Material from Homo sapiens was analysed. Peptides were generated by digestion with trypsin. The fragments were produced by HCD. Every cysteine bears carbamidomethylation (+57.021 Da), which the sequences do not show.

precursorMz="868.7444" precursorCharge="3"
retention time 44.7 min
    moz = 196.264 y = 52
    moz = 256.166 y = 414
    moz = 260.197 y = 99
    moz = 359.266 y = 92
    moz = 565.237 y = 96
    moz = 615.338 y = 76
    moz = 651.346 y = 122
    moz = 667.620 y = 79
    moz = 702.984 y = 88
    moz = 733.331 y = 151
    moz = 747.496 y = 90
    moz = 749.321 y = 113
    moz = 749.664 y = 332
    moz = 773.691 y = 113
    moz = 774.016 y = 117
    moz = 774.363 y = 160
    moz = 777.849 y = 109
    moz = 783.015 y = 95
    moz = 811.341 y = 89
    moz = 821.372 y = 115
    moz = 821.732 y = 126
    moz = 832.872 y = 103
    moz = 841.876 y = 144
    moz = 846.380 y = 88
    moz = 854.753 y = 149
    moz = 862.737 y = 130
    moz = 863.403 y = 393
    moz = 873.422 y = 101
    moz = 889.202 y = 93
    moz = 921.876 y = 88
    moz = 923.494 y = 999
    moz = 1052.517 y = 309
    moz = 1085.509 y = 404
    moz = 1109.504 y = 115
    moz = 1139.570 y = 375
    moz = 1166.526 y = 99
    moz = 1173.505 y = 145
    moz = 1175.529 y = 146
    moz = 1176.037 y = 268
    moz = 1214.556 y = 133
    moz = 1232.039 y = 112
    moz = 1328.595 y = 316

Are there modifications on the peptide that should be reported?
Yes, report carbamylation on the N-terminus.

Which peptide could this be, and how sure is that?
(+43.01)-VLMNSERPDENHSEPSHQDVIK [99%]

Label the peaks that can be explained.
  256.17 b2
  260.20 y2
  359.27 y3
  565.24 int. PSHQD
  733.33 b12^2
  862.74 p-H2O^3
  873.42 b7
  923.49 y8
  1085.51 b9
  1109.50 y19^2
  1139.57 y10
  1166.53 y20-NH3^2
  1214.56 b10
  1328.60 b11

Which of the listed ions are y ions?
y2, y3, y8, y10 and y19.

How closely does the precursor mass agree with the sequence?
The error is +3.0 ppm relative to the theoretical m/z of 868.7418.

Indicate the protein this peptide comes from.
Zinc finger protein basonuclin-2 (BNC2, Q6ZN30), residues 752 to 773.

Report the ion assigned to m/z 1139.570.
What appears at m/z 1139.570 is y10, namely the last 10 residues (SEPSHQDVIK), charge 1+.